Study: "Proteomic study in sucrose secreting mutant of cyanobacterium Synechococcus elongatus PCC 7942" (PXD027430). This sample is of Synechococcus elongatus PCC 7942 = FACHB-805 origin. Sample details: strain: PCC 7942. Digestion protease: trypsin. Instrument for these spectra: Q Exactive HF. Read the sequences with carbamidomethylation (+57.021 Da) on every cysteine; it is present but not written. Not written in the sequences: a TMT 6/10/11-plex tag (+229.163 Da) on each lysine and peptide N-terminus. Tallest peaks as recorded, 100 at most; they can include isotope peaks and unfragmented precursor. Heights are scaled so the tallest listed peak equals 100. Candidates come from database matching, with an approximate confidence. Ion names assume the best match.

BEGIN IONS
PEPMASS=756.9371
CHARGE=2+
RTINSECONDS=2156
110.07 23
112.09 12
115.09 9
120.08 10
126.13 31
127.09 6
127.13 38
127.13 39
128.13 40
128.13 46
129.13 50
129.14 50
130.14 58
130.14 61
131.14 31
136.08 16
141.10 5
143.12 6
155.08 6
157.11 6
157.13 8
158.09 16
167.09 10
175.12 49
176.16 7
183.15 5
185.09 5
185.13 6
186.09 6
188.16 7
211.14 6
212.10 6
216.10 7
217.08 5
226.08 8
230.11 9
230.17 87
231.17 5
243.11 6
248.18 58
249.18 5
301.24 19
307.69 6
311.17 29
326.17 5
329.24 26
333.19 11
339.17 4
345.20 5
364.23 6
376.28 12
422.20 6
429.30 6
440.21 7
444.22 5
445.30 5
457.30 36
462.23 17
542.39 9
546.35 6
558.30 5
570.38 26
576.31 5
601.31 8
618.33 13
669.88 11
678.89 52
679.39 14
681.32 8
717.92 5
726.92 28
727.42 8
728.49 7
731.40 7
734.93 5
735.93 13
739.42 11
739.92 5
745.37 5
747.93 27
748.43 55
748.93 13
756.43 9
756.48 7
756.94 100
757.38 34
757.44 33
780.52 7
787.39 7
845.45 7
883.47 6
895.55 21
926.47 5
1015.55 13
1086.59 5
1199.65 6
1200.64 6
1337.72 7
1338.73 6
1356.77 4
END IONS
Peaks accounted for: y1 +R = 175.12 | y3 +TG = 333.19 | y4 +E = 462.23 | y5 +R = 618.33 | b1 +V = 329.24 | b2 +Q = 457.30 | b3 +L = 570.38 | b5 +PI = 780.52 | b6 +D = 895.55 | b10++ = 669.88 | y1-H2O = 157.11 | y1-NH3 = 158.09 | y4-H2O = 444.22 | y5-NH3 = 601.31 | y8-NH3 = 926.47 | a1 = 301.24 | a2 = 429.30 | a3 = 542.39 | precursor-H2O++ = 747.93 | precursor-NH3++ = 748.43 | precursor++ = 756.94 | PID internal = 326.17 | Imm-R-NH3 = 112.09 | intact tag = 230.17 | tag reporter = 126.13 | tag reporter = 127.13 | tag reporter = 127.13 | tag reporter = 128.13 | tag reporter = 128.13 | tag reporter = 129.13 | tag reporter = 129.14 | tag reporter = 130.14 | tag reporter = 130.14 | tag reporter = 131.14 | intact tag isotope = 231.17 | precursor-NH3++ isotope = 748.93 | precursor++ isotope = 757.44
Leading candidate: VQLPIDRETGR (99%)
Modified residues: only the fixed ones; Chemical formula: C62[13C]4H114N19[15N]O20; Precursor mass error: -1.7 ppm; Backbone bonds with an ion: 8 of 10; Observed mass: 1511.860 Da